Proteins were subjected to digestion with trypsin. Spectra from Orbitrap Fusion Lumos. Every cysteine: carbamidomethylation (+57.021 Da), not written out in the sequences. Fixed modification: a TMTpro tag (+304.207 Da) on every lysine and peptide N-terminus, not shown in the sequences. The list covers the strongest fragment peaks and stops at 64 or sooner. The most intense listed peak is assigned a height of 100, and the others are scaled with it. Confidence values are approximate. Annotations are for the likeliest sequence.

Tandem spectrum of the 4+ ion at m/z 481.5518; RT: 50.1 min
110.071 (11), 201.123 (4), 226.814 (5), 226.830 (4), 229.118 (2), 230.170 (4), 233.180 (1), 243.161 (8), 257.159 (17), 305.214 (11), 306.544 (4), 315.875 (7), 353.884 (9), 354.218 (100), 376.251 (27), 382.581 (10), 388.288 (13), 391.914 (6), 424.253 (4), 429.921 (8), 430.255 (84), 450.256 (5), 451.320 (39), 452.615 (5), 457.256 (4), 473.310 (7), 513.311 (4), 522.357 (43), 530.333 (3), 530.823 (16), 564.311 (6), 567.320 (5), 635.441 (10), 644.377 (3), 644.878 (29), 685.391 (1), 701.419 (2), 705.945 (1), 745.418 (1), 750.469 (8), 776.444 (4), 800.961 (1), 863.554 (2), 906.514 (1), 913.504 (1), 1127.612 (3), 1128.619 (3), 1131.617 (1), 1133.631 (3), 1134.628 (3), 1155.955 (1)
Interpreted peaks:
| m/z | ion |
|---|---|
| 354.22 | b(4)^3+ |
| 430.26 | b(6)^3+ |
| 522.36 | y(2) |
| 451.32 | y(1) |
| 644.88 | b(6)^2+ |
| 376.25 | b(1) |
| 257.16 | b(2)^2+ |
| 530.82 | b(4)^2+ |
| 110.07 | Imm-H |
| 305.21 | intact tag |
| 635.44 | y(3) |
| 750.47 | y(4) |
| 473.31 | b(3)^2+ |
| 315.88 | b(3)^3+ |
| 391.91 | b(5)^3+ |
| 776.44 | int. KDLD |
| 513.31 | b(2) |
| 201.12 | int. DL-CO |
| 701.42 | b(7)^2+ |
| 229.12 | int. DL |
| 863.55 | y(5) |
| 705.95 | y(7)^2+ |
| 685.39 | int. HKD |
Best match: AHKDLDLAK
P(correct): 0.99
Alternative assignments: -
Mods: only the fixed ones | Chemical formula: C68[13C]21H150N16[15N]6O23 | Mass error: +0.5 ppm | Cleavages seen: 8 of 8